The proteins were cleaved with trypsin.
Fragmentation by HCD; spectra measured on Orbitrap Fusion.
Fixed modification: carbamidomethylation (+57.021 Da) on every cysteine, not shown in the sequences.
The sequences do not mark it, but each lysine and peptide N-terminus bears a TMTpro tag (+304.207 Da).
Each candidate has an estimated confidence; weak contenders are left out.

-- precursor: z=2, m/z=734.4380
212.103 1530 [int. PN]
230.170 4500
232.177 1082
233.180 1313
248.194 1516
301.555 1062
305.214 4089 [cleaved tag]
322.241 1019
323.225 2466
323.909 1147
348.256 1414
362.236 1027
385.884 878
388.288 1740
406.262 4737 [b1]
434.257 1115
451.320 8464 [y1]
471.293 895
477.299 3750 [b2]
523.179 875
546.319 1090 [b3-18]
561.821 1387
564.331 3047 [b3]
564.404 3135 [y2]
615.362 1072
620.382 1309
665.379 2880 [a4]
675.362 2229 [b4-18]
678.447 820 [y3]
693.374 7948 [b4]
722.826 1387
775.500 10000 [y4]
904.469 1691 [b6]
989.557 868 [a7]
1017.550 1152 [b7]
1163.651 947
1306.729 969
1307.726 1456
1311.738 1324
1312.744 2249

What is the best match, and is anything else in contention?
TASEPNLK
Certainty: almost certain, 99%

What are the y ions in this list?
y1, y2, y3 and y4.

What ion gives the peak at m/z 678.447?
The ion y3 accounts for m/z 678.447: the last 3 residues (NLK), charge 1+.

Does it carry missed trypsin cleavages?
Count: 0.